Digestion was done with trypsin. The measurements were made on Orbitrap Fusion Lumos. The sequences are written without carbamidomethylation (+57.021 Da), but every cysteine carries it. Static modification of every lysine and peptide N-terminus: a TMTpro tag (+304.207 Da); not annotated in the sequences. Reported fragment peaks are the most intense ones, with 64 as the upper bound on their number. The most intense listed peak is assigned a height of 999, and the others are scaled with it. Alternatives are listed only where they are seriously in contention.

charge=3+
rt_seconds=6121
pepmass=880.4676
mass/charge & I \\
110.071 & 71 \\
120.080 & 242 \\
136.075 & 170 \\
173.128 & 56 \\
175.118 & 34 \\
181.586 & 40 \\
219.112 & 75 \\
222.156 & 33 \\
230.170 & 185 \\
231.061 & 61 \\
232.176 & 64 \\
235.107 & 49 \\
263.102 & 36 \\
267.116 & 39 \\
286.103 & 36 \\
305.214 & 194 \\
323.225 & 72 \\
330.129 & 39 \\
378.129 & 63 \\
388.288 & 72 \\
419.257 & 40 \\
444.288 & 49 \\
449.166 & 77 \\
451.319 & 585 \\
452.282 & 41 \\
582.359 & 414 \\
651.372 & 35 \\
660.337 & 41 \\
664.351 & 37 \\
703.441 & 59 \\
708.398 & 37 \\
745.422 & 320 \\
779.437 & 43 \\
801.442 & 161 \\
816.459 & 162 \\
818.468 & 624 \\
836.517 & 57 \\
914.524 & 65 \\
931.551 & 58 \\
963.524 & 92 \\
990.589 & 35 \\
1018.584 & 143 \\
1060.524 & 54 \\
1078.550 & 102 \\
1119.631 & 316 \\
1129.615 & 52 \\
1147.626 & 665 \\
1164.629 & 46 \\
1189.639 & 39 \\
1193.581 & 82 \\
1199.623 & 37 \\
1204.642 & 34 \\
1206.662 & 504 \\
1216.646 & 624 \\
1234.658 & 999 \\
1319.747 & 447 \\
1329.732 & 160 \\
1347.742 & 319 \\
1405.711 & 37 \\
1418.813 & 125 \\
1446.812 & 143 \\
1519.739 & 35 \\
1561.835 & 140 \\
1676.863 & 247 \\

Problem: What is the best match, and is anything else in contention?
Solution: RLEDLSESIVN[Deamidated]DFAYMK, probability 0.99

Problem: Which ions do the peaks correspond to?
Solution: F immonium 120.080, Y immonium 136.075, int. FA 219.112, int. N[Deamidated]D 231.061, int. AY 235.107, int. DF 263.102, whole tag 305.214, int. VN[Deamidated]D 330.129, int. N[Deamidated]DF 378.129, int. N[Deamidated]DFA 449.166, y1 451.319, y2 582.359, b3 703.441, y3 745.422, b4-NH3 801.442, y4 816.459, b4 818.468, b5-NH3 914.524, b5 931.551, y5 963.524, a6 990.589, b6 1018.584, y6 1078.550, a7 1119.631, b7-H2O 1129.615, b7 1147.626, y7 1193.581, a8 1206.662, b8-H2O 1216.646, b8 1234.658, a9 1319.747, b9-H2O 1329.732, b9 1347.742, a10 1418.813, b10 1446.812, b11 1561.835, b12 1676.863

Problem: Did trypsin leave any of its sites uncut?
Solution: It contains 1, located after R1.

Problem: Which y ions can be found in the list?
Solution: y1, y2, y3, y4, y5, y6 and y7.